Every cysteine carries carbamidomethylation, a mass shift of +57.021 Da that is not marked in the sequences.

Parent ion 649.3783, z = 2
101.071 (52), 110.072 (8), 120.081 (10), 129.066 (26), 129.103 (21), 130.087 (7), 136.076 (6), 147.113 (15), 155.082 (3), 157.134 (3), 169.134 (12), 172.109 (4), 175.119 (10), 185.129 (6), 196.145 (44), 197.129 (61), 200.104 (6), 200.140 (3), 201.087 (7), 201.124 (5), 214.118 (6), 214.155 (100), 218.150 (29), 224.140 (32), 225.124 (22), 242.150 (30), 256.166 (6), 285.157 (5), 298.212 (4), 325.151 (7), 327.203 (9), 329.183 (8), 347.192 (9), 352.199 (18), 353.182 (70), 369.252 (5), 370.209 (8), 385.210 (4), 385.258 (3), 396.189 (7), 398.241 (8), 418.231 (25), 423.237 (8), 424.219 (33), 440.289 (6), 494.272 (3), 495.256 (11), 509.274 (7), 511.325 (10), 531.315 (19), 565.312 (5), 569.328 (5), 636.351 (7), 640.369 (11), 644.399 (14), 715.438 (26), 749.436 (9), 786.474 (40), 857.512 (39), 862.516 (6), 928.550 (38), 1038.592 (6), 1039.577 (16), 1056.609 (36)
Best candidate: QIQAAAALLAEAK 99%
Formula: C57H100N16O18 | Explained intensity: 79% | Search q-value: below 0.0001
Fragment matches:
101.071 (52) = a1, 110.072 (8) = unassigned, 120.081 (10) = unassigned, 129.066 (26) = unassigned, 129.103 (21) = y1-H2O, 130.087 (7) = y1-NH3, 136.076 (6) = unassigned, 147.113 (15) = y1, 155.082 (3) = unassigned, 157.134 (3) = int AL-CO, 169.134 (12) = unassigned, 172.109 (4) = int QA-CO, 175.119 (10) = unassigned, 185.129 (6) = int AL, 196.145 (44) = unassigned, 197.129 (61) = unassigned, 200.104 (6) = int QA, 200.140 (3) = y2-H2O, 201.087 (7) = int AE, 201.124 (5) = y2-NH3, 214.118 (6) = int AAA, 214.155 (100) = a2, 218.150 (29) = y2, 224.140 (32) = b2-H2O, 225.124 (22) = b2-NH3, 242.150 (30) = b2, 256.166 (6) = int AAL, 285.157 (5) = int AAAA, 298.212 (4) = int ALL, 325.151 (7) = unassigned, 327.203 (9) = int AAAL, 329.183 (8) = y3-H2O, 347.192 (9) = y3, 352.199 (18) = b3-H2O, 353.182 (70) = b3-NH3, 369.252 (5) = int AALL, 370.209 (8) = b3, 385.210 (4) = int LAEA, 385.258 (3) = unassigned, 396.189 (7) = unassigned, 398.241 (8) = unassigned, 418.231 (25) = y4, 423.237 (8) = b4-H2O, 424.219 (33) = b4-NH3, 440.289 (6) = unassigned, 494.272 (3) = b5-H2O, 495.256 (11) = b5-NH3, 509.274 (7) = unassigned, 511.325 (10) = unassigned, 531.315 (19) = y5, 565.312 (5) = b6-H2O, 569.328 (5) = unassigned, 636.351 (7) = b7-H2O, 640.369 (11) = p-H2O²⁺, 644.399 (14) = y6, 715.438 (26) = y7, 749.436 (9) = b8-H2O, 786.474 (40) = y8, 857.512 (39) = y9, 862.516 (6) = b9-H2O, 928.550 (38) = y10, 1038.592 (6) = y11-H2O, 1039.577 (16) = y11-NH3, 1056.609 (36) = y11

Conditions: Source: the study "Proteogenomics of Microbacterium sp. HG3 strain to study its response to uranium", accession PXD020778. Sample: Microbacterium sp. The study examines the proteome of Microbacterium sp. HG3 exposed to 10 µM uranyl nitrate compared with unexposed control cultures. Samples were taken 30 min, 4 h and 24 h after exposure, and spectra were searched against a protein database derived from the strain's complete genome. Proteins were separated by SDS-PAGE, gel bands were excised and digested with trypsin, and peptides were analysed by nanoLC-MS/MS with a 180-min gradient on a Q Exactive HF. The sample: strain: HG3. Enzymatic digestion was performed using trypsin. Instrument of acquisition: Q Exactive HF.